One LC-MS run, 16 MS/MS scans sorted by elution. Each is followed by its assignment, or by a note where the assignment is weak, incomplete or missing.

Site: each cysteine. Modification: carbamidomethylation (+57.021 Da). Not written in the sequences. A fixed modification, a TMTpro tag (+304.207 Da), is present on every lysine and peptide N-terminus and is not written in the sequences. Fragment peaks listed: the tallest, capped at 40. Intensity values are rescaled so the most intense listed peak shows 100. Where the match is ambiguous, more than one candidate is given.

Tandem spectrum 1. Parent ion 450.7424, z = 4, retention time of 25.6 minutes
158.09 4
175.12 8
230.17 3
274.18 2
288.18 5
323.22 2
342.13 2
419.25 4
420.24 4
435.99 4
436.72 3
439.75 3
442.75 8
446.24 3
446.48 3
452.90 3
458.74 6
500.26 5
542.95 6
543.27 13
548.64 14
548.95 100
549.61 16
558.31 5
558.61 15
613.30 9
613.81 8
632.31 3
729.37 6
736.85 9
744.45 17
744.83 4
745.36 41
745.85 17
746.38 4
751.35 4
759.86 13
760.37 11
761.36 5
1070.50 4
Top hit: none found

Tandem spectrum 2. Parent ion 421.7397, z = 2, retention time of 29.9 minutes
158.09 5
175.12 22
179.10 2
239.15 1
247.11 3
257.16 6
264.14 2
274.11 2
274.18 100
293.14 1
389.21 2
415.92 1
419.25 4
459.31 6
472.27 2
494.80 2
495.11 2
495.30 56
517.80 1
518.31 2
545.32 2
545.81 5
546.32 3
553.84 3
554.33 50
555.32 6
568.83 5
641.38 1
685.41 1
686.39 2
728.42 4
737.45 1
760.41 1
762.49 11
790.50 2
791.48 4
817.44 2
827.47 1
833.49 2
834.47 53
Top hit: no confident match

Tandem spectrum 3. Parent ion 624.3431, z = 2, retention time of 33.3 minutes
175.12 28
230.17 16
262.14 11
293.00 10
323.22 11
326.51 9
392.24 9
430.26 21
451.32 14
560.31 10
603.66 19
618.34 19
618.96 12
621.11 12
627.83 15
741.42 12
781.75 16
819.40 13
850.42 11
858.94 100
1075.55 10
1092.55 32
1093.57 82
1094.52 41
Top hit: unidentified

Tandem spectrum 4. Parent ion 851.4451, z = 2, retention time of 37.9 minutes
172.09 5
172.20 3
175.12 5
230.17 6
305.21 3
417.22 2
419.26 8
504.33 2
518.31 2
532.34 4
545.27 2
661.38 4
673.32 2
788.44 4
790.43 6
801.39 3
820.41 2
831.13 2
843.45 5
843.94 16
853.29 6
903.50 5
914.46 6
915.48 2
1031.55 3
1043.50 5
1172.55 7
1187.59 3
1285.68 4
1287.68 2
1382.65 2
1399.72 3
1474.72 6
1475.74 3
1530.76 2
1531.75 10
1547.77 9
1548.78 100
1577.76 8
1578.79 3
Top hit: MEYALNM[+15.9949]LLQR - tentative; PRAVFHEEEQR - speculative
More than one peptide fits the precursor and some of the fragments.
Matched peaks for the leading candidate: y1 = 175.12, tag ion = 305.21, y6 = 790.43, y7 = 903.50, b9 = 1399.72

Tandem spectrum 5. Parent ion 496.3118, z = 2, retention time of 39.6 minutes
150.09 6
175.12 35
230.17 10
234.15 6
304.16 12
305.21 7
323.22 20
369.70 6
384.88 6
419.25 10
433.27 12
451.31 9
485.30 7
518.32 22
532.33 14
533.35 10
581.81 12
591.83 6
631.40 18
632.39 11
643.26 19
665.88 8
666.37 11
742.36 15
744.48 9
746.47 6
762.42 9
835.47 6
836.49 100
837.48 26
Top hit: no peptide assigned

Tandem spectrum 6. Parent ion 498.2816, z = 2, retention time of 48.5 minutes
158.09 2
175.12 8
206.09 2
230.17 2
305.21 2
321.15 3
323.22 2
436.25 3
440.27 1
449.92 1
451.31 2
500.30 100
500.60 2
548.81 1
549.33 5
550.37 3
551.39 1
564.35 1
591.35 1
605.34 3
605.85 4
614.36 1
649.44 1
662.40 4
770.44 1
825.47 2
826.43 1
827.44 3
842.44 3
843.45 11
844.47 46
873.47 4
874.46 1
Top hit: not identified

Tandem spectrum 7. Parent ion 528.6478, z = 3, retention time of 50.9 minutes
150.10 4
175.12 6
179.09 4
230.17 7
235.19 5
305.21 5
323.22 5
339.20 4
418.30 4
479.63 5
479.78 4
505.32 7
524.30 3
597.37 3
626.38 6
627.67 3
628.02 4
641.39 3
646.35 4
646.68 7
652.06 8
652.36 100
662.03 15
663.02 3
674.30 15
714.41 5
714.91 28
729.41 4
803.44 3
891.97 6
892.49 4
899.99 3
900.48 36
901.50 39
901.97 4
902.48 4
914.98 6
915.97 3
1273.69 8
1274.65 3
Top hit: no reliable match

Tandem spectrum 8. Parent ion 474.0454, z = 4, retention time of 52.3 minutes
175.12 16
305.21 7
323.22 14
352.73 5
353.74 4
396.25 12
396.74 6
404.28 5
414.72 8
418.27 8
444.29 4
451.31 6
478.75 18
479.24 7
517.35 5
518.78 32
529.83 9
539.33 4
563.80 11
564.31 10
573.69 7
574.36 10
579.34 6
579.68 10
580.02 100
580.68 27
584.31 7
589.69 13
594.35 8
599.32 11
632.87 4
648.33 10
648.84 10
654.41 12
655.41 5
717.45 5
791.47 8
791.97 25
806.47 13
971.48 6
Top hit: RIELLEEVKR - tentative
Matched peaks: y1 = 175.12, tag ion = 305.21, y3^2 = 353.74, y4^2 = 418.27, b6^2 = 529.83, y6^2 = 539.33, b9^3 = 573.69, b7^2 = 594.35

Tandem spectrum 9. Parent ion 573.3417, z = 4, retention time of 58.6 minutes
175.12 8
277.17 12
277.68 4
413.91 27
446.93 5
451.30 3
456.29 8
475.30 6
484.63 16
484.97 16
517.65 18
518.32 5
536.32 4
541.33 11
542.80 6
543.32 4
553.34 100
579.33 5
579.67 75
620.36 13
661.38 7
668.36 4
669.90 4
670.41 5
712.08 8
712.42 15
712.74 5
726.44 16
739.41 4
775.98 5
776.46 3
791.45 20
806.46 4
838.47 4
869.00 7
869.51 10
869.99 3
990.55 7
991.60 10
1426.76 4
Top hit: not identified

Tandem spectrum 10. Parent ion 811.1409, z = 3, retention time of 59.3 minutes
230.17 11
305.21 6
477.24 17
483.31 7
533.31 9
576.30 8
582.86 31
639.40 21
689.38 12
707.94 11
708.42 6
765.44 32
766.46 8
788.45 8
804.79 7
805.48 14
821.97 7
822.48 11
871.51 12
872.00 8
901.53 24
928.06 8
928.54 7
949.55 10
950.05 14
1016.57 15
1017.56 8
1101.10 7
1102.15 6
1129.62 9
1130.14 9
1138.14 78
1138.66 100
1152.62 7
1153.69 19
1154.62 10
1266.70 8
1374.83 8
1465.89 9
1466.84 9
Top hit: no peptide assigned

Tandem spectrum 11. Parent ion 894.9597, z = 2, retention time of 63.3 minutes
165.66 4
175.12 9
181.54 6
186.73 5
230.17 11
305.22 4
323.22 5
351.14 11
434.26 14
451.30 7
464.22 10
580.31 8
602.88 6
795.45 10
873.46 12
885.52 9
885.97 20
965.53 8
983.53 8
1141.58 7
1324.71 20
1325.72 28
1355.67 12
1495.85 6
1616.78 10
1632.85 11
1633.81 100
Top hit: ETFLTSPEELYR - fair
Matched peaks: y1 = 175.12, b1 = 434.26, y4 = 580.31, b4 = 795.45, precursor-18^2 = 885.97, b6-18 = 965.53, b6 = 983.53, y11 = 1355.67

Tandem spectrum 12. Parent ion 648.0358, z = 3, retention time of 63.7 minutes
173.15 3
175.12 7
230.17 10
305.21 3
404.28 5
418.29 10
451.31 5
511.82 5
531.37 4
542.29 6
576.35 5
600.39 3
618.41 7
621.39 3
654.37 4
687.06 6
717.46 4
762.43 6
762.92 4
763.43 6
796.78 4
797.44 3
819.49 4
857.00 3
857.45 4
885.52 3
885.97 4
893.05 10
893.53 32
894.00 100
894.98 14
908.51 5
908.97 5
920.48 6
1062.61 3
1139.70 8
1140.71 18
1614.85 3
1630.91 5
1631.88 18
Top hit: IGKDEMLQMIR - fair
Matched peaks: y1 = 175.12, tag ion = 305.21, b1 = 418.29, b4^2 = 511.82, b5^2 = 576.35, b8^2 = 762.43, y10^2 = 762.92, y10^2 M+1 = 763.43, y7 = 920.48

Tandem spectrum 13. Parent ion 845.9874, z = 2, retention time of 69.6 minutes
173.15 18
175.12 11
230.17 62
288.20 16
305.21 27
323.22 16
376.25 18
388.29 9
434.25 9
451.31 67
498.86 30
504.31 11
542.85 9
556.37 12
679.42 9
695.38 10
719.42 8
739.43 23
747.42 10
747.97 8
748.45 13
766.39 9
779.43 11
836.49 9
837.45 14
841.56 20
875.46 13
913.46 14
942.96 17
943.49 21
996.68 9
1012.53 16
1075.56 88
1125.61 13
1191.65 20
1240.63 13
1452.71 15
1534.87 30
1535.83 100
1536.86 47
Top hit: EFNAFVLDK - good
Matched peaks: tag ion = 305.21, b1 = 434.25, y1 = 451.31, y3 = 679.42, b4 = 766.39, precursor-17^2 = 837.45, b5 = 913.46, b6 = 1012.53, b7 = 1125.61, b8 = 1240.63

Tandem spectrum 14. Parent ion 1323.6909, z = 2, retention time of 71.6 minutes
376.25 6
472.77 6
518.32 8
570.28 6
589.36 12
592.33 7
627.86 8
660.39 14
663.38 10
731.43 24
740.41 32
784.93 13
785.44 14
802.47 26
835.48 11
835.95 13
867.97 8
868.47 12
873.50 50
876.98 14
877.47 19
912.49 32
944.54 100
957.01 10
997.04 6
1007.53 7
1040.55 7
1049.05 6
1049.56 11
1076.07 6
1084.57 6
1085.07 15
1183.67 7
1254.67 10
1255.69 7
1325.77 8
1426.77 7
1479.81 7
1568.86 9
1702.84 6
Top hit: AAAAAAAQMHAKNGGGSSSSHR - fair
Matched peaks: b1 = 376.25, b3 = 518.32, b4 = 589.36, b5 = 660.39, b6 = 731.43, b7 = 802.47, b15-17^2 = 957.01

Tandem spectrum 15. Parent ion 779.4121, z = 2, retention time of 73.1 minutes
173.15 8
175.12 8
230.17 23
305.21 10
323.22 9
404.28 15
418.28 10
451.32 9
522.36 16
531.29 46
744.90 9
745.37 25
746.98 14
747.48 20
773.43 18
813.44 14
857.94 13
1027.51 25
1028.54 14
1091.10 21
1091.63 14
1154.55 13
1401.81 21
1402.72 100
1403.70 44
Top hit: VFFDVDIGGER - tentative
Matched peaks: y1 = 175.12, tag ion = 305.21, b1 = 404.28, y5 = 531.29, y7 = 745.37, b4 = 813.44, y10 = 1154.55

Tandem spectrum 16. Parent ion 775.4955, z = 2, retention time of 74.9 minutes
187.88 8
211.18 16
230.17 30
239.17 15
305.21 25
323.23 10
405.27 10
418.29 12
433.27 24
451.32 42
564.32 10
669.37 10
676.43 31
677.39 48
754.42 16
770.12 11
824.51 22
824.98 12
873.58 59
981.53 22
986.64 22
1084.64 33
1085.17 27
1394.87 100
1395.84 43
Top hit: no confident match

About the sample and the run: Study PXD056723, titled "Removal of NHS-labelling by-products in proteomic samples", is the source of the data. Species listed for the study: Homo sapiens and Bos taurus. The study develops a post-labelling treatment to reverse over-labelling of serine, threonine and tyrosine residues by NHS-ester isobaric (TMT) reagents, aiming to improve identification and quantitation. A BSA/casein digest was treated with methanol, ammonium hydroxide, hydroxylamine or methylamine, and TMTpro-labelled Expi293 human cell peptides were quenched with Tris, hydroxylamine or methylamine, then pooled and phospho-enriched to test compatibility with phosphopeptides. Sample details: strain: Expi293; material: cell line tryptic peptides; treatment: Tris quench. Digested with trypsin. Acquisition details: instrument Orbitrap Ascend, fragmentation HCD.